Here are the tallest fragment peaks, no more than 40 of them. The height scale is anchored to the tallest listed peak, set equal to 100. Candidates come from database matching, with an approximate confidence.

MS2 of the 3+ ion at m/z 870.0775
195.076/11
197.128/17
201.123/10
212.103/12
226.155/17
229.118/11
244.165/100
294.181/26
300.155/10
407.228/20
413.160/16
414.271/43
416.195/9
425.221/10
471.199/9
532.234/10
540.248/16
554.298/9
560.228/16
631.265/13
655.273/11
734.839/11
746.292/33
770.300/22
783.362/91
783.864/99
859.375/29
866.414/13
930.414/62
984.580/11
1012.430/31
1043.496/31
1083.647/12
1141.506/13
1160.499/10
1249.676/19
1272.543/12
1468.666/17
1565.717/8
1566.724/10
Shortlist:
#1 M[Oxidation]QHFADIALPPVMDDDIEFYPK, probability 0.99
Formula: C119H174N26O36S2
Neutral mass: 2607.211 Da
Stretches of unproven order: M1-H3, P11-V12, D14-E18, P21-K22
Fragment ions: y2 at 244.17 | y3 at 407.23 | y4 at 554.30 | y9 at 1141.51 | y10 at 1272.54 | y12 at 1468.67 | y12++ at 734.84 | y13 at 1565.72 | y13++ at 783.36 | b3 at 413.16 | b4 at 560.23 | b5 at 631.27 | b6 at 746.29 | b7 at 859.38 | b8 at 930.41 | b9 at 1043.50 | y2-H2O at 226.16 | y15-H2O++ at 866.41 | b2-CH4SO at 212.10 | a4 at 532.23 | PV internal at 197.13 | DI-CO internal at 201.12 | DI internal at 229.12 | PPV internal at 294.18 | ADI internal at 300.16 | PPVM internal at 425.22 | HFAD internal at 471.20 | PPVMD internal at 540.25 | PPVMDD internal at 655.27 | y13++ M+1 at 783.86 | y13 M+1 at 1566.72

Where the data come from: Proteolysis: trypsin. Spectra were recorded on Q Exactive using HCD fragmentation.